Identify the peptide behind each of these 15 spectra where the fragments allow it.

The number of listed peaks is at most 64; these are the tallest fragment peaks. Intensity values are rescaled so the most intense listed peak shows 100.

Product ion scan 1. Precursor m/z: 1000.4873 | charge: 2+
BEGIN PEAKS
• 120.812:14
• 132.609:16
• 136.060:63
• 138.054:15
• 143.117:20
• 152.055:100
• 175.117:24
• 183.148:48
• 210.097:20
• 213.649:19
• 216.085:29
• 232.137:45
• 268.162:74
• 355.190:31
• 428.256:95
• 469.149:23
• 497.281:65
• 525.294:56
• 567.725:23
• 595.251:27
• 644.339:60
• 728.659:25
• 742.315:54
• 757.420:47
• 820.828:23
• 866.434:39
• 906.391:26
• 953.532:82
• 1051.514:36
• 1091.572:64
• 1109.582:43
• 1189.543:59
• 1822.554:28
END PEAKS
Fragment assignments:
| m/z | ion |
|---|---|
| 143.117 | a2 |
| 175.117 | y1 |
| 232.137 | y2 |
| 268.162 | b3 |
| 355.190 | PLGS internal |
| 428.256 | y4 |
| 497.281 | y5-H3PO4 |
| 525.294 | b6 |
| 595.251 | y5 |
| 644.339 | y6-H3PO4 |
| 742.315 | y6 |
| 757.420 | y7-H3PO4 |
| 866.434 | y17-H3PO4^2 |
| 1051.514 | y9 |
Sequences that fit:
#1 GLPLGSAVSS[+79.9663]PVLFS[+79.9663]PVGR	fair, 65%
#2 GLPLGSAVS[+79.9663]SPVLFS[+79.9663]PVGR	speculative, 25%
#3 GLPLGS[+79.9663]AVSSPVLFS[+79.9663]PVGR	speculative, 5%
Positional isomers that this scan does not fully resolve.

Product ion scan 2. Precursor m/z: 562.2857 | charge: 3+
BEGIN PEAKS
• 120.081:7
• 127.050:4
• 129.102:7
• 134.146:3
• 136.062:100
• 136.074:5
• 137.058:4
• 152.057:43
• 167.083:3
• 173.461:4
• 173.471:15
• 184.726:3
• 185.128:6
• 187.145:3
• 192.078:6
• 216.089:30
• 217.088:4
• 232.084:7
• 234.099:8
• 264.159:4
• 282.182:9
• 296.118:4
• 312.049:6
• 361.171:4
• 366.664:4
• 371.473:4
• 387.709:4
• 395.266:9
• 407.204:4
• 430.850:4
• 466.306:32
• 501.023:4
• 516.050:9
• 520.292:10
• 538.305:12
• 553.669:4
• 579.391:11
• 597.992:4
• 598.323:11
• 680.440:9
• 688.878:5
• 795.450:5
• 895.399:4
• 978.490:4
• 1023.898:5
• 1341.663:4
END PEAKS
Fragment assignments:
| m/z | ion |
|---|---|
| 120.081 | immonium F |
| 185.128 | y1 |
| 282.182 | y2 |
| 366.664 | b5^2 |
| 395.266 | y3 |
| 466.306 | y4 |
| 579.391 | y5 |
| 680.440 | y6 |
| 795.450 | y7 |
Sequences that fit:
#1 R[+10.0083]K[+8.0142]S[+79.9663]FDASDTLALPR[+10.0083]	fair, 65%
#2 R[+10.0083]K[+8.0142]SFDAS[+79.9663]DTLALPR[+10.0083]	speculative, 35%
Positional isomers that this scan does not fully resolve.

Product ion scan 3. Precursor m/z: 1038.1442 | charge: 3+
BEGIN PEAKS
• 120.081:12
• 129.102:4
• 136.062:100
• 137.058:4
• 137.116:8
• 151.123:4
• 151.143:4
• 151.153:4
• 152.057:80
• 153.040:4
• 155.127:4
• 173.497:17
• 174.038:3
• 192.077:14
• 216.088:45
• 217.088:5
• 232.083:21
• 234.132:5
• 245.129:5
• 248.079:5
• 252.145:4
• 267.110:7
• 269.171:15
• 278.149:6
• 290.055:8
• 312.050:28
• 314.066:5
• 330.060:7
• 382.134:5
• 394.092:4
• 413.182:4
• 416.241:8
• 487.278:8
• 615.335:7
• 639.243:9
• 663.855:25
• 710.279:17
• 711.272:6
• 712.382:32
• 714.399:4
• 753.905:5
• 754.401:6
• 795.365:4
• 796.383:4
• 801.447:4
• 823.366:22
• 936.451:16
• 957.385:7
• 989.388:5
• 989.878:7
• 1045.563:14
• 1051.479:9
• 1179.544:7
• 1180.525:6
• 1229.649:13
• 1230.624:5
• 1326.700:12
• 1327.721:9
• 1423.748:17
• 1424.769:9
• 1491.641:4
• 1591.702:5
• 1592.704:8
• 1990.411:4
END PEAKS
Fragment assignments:
| m/z | ion |
|---|---|
| 120.081 | immonium F |
| 137.116 | y1-H2O |
| 155.127 | y1 |
| 252.145 | y2-NH3 |
| 267.110 | b2 |
| 269.171 | y2 |
| 382.134 | b3 |
| 416.241 | y3 |
| 487.278 | y4 |
| 615.335 | y5 |
| 639.243 | b5 |
| 663.855 | y12^2 |
| 710.279 | b6 |
| 711.272 | b6 iso1 |
| 712.382 | y13^2 |
| 714.399 | y6 |
| 753.905 | y14-H3PO4^2 |
| 754.401 | y14-H3PO4^2 iso1 |
| 795.365 | a7 |
| 801.447 | y7 |
| 823.366 | b7 |
| 936.451 | b8 |
| 1045.563 | y9 |
| 1051.479 | b9 |
| 1179.544 | b10 |
| 1229.649 | y11 |
| 1326.700 | y12 |
| 1327.721 | y12 iso1 |
| 1423.748 | y13 |
| 1424.769 | y13 iso1 |
| 1491.641 | b13-NH3 |
| 1591.702 | b14-H3PO4 |
| 1592.704 | b14-H3PO4 iso1 |
Sequences that fit:
#1 HEDEQALLDQNSQT[+79.9663]PPPSPFSVQAFNK[+8.0142]	fair, 65%
#2 HEDEQALLDQNS[+79.9663]QTPPPSPFSVQAFNK[+8.0142]	speculative, 35%
Positional isomers that this scan does not fully resolve.

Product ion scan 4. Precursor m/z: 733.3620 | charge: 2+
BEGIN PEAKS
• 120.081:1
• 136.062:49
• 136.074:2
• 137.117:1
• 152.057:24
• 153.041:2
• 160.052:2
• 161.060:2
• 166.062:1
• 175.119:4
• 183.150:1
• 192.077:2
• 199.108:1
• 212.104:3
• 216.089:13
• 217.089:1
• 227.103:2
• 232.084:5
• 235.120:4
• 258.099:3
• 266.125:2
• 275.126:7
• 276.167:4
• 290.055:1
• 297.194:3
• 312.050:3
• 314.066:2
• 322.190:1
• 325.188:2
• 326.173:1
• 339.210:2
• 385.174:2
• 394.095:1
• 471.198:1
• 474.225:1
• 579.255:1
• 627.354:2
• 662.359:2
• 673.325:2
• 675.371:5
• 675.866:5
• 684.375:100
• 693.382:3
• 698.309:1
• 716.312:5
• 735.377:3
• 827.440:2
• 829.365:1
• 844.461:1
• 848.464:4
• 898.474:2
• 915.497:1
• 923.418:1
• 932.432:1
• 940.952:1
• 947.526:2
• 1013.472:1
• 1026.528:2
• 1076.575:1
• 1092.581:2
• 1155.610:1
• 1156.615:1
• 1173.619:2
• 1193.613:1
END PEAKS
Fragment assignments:
| m/z | ion |
|---|---|
| 175.119 | y1 |
| 212.104 | b3 |
| 276.167 | y2 |
| 297.194 | a4 |
| 325.188 | b4 |
| 627.354 | y11-H3PO4^2 |
| 684.375 | parent-H3PO4^2 |
| 829.365 | y6 |
| 844.461 | y7-H3PO4 |
| 915.497 | y8-H3PO4 |
| 1013.472 | y8 |
| 1092.581 | b11-H3PO4 |
Sequences that fit:
#1 GGPLQALTRES[+79.9663]TR	good, 90%
#2 GGPLQALT[+79.9663]RESTR	speculative, 10%
Positional isomers that this scan does not fully resolve.

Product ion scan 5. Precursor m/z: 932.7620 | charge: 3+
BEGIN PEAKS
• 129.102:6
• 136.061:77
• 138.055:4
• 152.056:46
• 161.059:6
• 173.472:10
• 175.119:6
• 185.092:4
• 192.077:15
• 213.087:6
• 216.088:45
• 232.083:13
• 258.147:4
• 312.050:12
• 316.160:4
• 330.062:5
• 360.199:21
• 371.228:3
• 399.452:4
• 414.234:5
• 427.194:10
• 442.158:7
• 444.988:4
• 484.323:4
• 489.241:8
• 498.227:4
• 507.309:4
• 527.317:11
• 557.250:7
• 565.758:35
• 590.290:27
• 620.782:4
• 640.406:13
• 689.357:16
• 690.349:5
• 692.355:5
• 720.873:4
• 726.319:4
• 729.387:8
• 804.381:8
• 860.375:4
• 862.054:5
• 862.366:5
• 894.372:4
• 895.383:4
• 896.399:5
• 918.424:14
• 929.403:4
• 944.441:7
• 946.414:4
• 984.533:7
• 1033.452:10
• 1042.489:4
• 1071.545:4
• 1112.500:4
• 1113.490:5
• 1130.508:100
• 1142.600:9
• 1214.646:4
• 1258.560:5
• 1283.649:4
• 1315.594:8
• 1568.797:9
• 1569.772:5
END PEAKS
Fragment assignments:
| m/z | ion |
|---|---|
| 175.119 | y1 |
| 185.092 | PD-CO internal |
| 213.087 | PD internal |
| 258.147 | b2 |
| 360.199 | y3 |
| 371.228 | b7^2 |
| 414.234 | b4 |
| 442.158 | PDND internal |
| 489.241 | y4 |
| 527.317 | b5 |
| 557.250 | y10-NH3^2 |
| 565.758 | y10^2 |
| 590.290 | y5 |
| 620.782 | y11-H2O^2 |
| 640.406 | b6 |
| 689.357 | y6 |
| 690.349 | y6 iso1 |
| 692.355 | b14-H3PO4^2 |
| 720.873 | b15-H3PO4^2 |
| 804.381 | y7 |
| 918.424 | y8 |
| 984.533 | b9 |
| 1033.452 | y9 |
| 1112.500 | y10-H2O |
| 1113.490 | y10-NH3 |
| 1130.508 | y10 |
| 1142.600 | b11 |
| 1258.560 | y11 |
| 1315.594 | y12 |
| 1568.797 | b16-H3PO4 |
Sequences that fit:
#1 KEGVILTNESAAS[+79.9663]TGQPDNDVTEGQR	fair, 80%
#2 KEGVILTNESAAST[+79.9663]GQPDNDVTEGQR	speculative, 20%
Positional isomers that this scan does not fully resolve.

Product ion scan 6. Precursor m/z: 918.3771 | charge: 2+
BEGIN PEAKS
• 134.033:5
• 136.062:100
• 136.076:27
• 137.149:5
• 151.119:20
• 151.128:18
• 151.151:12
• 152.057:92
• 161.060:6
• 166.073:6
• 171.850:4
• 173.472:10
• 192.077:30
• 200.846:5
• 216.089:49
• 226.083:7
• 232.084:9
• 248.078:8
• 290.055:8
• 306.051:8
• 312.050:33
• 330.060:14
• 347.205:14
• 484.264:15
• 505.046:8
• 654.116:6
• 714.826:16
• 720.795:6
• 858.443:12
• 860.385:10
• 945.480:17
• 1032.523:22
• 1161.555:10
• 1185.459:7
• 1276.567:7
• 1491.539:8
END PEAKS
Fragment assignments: none
Sequences that fit: no confident match

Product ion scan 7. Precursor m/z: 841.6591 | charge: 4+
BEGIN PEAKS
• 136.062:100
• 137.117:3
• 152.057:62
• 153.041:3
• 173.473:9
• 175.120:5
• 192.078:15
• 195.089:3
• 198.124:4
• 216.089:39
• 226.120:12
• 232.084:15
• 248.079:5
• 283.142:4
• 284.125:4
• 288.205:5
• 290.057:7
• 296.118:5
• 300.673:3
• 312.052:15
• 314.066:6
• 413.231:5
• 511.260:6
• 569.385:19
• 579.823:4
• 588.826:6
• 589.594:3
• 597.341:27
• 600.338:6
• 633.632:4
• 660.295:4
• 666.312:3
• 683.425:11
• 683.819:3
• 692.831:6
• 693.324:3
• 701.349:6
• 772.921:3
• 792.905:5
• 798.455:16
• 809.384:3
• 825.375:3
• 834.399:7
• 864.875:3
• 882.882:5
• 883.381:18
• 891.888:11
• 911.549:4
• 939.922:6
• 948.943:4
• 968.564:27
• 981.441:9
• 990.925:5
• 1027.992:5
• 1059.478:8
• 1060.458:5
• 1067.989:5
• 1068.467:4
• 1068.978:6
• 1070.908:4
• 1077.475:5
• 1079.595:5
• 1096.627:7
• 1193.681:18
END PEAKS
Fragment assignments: none
Sequences that fit: unidentified

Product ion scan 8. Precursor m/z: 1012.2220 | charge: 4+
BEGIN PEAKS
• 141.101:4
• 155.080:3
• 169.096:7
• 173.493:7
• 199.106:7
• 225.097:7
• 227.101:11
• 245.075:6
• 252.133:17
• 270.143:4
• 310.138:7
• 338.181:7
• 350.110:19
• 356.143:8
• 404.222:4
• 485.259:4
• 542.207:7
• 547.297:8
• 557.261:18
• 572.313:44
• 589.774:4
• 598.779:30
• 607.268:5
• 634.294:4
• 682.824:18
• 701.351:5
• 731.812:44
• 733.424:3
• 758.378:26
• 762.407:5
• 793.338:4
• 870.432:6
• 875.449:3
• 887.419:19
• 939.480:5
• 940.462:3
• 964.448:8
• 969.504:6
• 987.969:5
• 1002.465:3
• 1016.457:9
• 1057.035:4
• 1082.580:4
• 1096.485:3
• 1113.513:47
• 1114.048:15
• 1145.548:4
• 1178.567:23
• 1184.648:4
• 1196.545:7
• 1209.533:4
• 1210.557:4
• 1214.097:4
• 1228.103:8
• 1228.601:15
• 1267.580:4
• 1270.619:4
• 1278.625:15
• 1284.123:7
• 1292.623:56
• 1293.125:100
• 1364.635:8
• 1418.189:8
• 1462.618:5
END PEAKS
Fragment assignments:
| m/z | ion |
|---|---|
| 141.101 | PA-CO internal |
| 155.080 | GP internal |
| 169.096 | PA internal |
| 199.106 | PE-CO internal |
| 227.101 | PE internal |
| 245.075 | DE internal |
| 252.133 | PAT-H2O internal |
| 270.143 | PAT internal |
| 350.110 | PAT[+79.9663] internal |
| 356.143 | PEE internal |
| 404.222 | y3 |
| 485.259 | b8^2 |
| 542.207 | PEEGE internal |
| 547.297 | b4 |
| 557.261 | y10^2 |
| 572.313 | y5 |
| 598.779 | y11-H3PO4^2 |
| 634.294 | y12-H3PO4^2 |
| 682.824 | y13-H3PO4^2 |
| 701.351 | y6 |
| 731.812 | y13^2 |
| 758.378 | y7 |
| 762.407 | b13^2 |
| 870.432 | b7 |
| 875.449 | b15^2 |
| 887.419 | y8 |
| 939.480 | b16^2 |
| 969.504 | b8 |
| 1016.457 | y9 |
| 1082.580 | b9 |
| 1096.485 | y10-NH3 |
| 1113.513 | y10 |
| 1114.048 | b19^2 |
| 1178.567 | b20^2 |
| 1196.545 | y11-H3PO4 |
| 1228.103 | b21^2 |
| 1228.601 | b21^2 iso1 |
| 1267.580 | y12-H3PO4 |
| 1284.123 | b22-NH3^2 |
| 1292.623 | b22^2 |
| 1293.125 | b22^2 iso1 |
| 1364.635 | y13-H3PO4 |
| 1418.189 | b25-H3PO4^2 |
| 1462.618 | y13 |
Sequences that fit:
#1 RYVQPPEVIGPMRPEQFSDEVEPAT[+79.9663]PEEGEPATQR	firm, 99%

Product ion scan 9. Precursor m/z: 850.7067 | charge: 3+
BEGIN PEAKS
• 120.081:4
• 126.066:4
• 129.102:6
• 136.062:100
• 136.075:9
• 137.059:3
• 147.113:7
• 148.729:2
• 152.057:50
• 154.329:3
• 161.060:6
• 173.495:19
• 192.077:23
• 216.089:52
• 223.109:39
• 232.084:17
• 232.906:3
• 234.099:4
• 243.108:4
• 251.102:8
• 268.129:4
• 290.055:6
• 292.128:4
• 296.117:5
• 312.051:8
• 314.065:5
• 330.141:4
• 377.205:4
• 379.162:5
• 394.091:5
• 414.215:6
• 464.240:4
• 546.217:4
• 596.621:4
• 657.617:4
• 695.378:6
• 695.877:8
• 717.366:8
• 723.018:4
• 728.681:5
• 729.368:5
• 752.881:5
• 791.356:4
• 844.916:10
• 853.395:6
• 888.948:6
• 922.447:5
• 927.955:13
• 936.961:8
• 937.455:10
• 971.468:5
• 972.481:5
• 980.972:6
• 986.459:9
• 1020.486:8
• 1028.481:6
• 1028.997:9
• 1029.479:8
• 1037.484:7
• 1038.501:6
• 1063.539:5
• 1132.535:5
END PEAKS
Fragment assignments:
| m/z | ion |
|---|---|
| 129.102 | y1-H2O |
| 136.075 | immonium Y |
| 147.113 | y1 |
| 223.109 | a2 |
| 251.102 | b2 |
| 330.141 | QNS internal |
| 377.205 | y3 |
| 379.162 | b3 |
| 464.240 | y4 |
| 695.378 | y12^2 |
| 695.877 | y12^2 iso1 |
| 752.881 | y13^2 |
| 844.916 | y15-H3PO4^2 |
| 853.395 | y7 |
| 936.961 | y17-H3PO4^2 |
| 937.455 | y17-H3PO4^2 iso1 |
| 1029.479 | y18^2 |
| 1037.484 | y19-H3PO4^2 |
| 1063.539 | y9 |
Sequences that fit:
#1 SYQNSPSS[+79.9663]DDGIRPLPEYSTEK	fair, 65%
#2 SYQNSPS[+79.9663]SDDGIRPLPEYSTEK	speculative, 20%
#3 SYQNS[+79.9663]PSSDDGIRPLPEYSTEK	speculative, 15%
Positional isomers that this scan does not fully resolve.

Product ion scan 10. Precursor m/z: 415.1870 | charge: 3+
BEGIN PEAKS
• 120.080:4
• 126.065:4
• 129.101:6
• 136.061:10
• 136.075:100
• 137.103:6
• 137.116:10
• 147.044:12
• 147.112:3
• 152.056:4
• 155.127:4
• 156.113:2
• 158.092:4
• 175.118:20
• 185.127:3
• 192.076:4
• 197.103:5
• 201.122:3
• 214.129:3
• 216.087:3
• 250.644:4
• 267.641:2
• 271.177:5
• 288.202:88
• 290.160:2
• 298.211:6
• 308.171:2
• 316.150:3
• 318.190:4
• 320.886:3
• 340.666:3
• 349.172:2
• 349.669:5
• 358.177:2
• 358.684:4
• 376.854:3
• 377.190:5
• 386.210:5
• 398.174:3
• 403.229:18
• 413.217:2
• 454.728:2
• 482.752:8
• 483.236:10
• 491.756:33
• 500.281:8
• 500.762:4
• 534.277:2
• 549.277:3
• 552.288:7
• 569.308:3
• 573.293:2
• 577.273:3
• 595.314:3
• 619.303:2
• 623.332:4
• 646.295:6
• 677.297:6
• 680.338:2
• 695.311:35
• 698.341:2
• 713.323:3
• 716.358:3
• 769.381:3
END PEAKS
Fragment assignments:
| m/z | ion |
|---|---|
| 136.075 | immonium Y |
| 158.092 | y1-NH3 |
| 175.118 | y1 |
| 214.129 | GR internal |
| 250.644 | y4^2 |
| 271.177 | y2-NH3 |
| 288.202 | y2 |
| 377.190 | b3 |
| 403.229 | y3 |
| 491.756 | y9-H3PO4^2 |
| 500.281 | y4 |
| 549.277 | a5 |
| 569.308 | y5-H3PO4 |
| 577.273 | b5 |
| 646.295 | b6-H3PO4 |
| 698.341 | y6-H3PO4 |
| 769.381 | y7-H3PO4 |
Sequences that fit:
#1 YGRAES[+79.9663]PDLR	firm, 99%

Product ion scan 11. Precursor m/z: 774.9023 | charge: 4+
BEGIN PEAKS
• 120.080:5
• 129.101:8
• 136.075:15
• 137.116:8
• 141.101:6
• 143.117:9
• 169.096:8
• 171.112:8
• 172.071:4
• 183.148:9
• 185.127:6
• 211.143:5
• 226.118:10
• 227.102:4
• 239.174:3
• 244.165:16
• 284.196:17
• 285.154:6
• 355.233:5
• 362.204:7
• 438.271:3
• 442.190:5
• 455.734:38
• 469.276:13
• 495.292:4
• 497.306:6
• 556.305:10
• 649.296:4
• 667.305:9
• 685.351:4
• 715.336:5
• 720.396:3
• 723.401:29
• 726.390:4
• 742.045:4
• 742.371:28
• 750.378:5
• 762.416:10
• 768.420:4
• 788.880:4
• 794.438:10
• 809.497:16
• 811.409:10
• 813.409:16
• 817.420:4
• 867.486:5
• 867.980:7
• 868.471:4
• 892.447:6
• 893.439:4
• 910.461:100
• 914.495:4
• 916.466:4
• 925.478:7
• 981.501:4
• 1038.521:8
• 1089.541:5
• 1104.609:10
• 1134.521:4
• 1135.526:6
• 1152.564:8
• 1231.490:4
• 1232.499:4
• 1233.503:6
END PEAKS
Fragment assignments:
| m/z | ion |
|---|---|
| 129.101 | y1-H2O |
| 141.101 | PA-CO internal |
| 143.117 | a2 |
| 169.096 | PA internal |
| 171.112 | b2 |
| 172.071 | NG internal |
| 183.148 | PL-CO internal |
| 185.127 | LA internal |
| 211.143 | PL internal |
| 226.118 | PQ internal |
| 227.102 | PE internal |
| 244.165 | y2 |
| 284.196 | b3 |
| 285.154 | LNG internal |
| 355.233 | b4 |
| 438.271 | PLLN internal |
| 442.190 | ESPQ internal |
| 455.734 | y9^2 |
| 469.276 | y4 |
| 495.292 | PLLNG internal |
| 556.305 | y5 |
| 685.351 | y6 |
| 742.371 | y7 |
| 762.416 | b16-H3PO4^2 |
| 809.497 | b8 |
| 811.409 | b16^2 |
| 813.409 | y8 |
| 867.486 | b18-H3PO4^2 |
| 867.980 | b18-H3PO4^2 iso1 |
| 868.471 | b18-H3PO4^2 iso2 |
| 892.447 | y9-H2O |
| 893.439 | y9-NH3 |
| 910.461 | y9 |
| 916.466 | b18^2 |
| 981.501 | y10 |
| 1038.521 | y11 |
| 1104.609 | b11-H3PO4 |
| 1135.526 | y12-NH3 |
| 1152.564 | y12 |
Sequences that fit:
#1 GLLAQGLRPES[+79.9663]PPPAGPLLNGAPAGESPQPK	firm, 99%

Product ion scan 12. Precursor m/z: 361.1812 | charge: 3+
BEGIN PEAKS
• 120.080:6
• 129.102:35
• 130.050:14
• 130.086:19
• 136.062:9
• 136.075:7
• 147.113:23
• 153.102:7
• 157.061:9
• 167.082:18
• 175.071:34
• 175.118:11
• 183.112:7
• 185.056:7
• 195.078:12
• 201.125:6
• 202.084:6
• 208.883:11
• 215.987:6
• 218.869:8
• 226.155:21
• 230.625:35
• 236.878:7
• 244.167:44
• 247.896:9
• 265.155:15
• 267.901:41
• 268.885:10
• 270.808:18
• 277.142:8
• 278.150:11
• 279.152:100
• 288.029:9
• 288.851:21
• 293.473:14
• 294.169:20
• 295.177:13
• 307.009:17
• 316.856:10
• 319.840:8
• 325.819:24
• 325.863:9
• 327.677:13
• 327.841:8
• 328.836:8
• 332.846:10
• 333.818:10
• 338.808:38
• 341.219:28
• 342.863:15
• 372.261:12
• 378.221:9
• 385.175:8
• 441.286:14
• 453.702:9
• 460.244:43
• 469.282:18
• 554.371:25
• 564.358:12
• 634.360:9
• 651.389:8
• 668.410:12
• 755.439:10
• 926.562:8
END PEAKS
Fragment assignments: none
Sequences that fit: no reliable match

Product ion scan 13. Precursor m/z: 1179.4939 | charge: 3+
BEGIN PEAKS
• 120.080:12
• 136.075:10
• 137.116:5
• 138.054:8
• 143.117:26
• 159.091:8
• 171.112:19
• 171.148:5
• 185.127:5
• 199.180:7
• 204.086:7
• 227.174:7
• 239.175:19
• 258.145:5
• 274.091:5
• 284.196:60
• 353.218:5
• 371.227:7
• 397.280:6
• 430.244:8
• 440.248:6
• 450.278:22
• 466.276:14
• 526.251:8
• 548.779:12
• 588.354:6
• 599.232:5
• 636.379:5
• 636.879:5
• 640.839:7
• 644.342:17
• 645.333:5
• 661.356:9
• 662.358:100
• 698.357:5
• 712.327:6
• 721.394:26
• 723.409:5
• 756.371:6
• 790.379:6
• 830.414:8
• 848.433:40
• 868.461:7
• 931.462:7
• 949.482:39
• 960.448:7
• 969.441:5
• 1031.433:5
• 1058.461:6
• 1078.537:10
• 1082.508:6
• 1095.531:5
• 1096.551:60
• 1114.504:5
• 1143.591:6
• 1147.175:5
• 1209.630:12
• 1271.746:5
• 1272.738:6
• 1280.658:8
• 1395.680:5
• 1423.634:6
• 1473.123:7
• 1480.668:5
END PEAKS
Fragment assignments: none
Sequences that fit: none found

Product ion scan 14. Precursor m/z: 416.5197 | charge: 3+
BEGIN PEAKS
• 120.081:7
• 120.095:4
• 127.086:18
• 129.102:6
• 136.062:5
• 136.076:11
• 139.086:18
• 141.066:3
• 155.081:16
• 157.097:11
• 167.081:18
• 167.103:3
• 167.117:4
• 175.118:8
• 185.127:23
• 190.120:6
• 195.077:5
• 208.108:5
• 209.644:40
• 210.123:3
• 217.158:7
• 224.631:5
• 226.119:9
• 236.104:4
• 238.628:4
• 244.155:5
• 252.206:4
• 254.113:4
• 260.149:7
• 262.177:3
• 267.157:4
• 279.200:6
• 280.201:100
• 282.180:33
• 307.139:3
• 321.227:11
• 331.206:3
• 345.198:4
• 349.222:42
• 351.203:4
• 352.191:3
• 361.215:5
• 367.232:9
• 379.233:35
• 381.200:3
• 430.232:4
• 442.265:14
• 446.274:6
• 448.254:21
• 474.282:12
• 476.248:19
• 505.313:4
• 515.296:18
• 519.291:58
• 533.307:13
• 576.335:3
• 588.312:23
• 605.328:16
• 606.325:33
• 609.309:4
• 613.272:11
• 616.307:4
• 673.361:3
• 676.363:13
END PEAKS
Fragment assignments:
| m/z | ion |
|---|---|
| 167.117 | y1-H2O |
| 185.127 | y1 |
| 190.120 | y3^2 |
| 224.631 | y4-H3PO4^2 |
| 252.206 | a2 |
| 260.149 | y5-H3PO4^2 |
| 267.157 | b5-H3PO4^2 |
| 280.201 | b2 |
| 282.180 | y2 |
| 307.139 | b5-H2O^2 |
| 349.222 | b3-H3PO4 |
| 352.191 | y7-H3PO4^2 |
| 379.233 | y3 |
| 446.274 | b4-H3PO4 |
| 448.254 | y4-H3PO4 |
| 519.291 | y5-H3PO4 |
| 533.307 | b5-H3PO4 |
| 606.325 | y6-H3PO4 |
| 613.272 | b5-H2O |
Sequences that fit:
#1 R[+10.0083]LS[+79.9663]PSAS[+79.9663]PPR[+10.0083]	firm, 98%

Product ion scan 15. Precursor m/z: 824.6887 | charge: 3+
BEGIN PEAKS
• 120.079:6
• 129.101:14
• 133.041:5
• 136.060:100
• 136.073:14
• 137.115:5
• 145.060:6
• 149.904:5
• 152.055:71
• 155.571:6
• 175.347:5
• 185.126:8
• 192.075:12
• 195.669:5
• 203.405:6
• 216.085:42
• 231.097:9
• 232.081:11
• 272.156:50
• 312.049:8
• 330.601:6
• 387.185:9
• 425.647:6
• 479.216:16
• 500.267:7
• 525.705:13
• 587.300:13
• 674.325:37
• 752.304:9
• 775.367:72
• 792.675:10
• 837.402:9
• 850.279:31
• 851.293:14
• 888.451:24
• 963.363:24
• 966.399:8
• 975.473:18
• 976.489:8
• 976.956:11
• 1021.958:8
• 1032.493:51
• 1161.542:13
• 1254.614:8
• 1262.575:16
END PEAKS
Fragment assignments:
| m/z | ion |
|---|---|
| 133.041 | immonium C(cam) |
| 145.060 | GS internal |
| 185.126 | y1 |
| 231.097 | TE internal |
| 272.156 | y2 |
| 387.185 | y3 |
| 425.647 | b7^2 |
| 479.216 | b4-H3PO4 |
| 500.267 | y4 |
| 525.705 | b9^2 |
| 587.300 | y5 |
| 674.325 | y6 |
| 752.304 | b7-H3PO4 |
| 775.367 | y7 |
| 850.279 | b7 |
| 851.293 | b7 iso1 |
| 888.451 | y8 |
| 963.363 | b8 |
| 975.473 | y9 |
| 976.489 | y9 iso1 |
| 1032.493 | y10 |
| 1161.542 | y11 |
| 1262.575 | y12 |
Sequences that fit:
#1 R[+10.0083]NS[+79.9663]EGSELSC[+57.0215]TEGSLTSSLDSR[+10.0083]	good, 85%
#2 R[+10.0083]NSEGS[+79.9663]ELSC[+57.0215]TEGSLTSSLDSR[+10.0083]	speculative, 15%
Positional isomers that this scan does not fully resolve.

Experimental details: The sample originates from Homo sapiens. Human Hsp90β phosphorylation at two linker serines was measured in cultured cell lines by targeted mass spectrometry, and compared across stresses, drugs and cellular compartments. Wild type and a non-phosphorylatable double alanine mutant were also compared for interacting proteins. Note that the instrument was Orbitrap Fusion.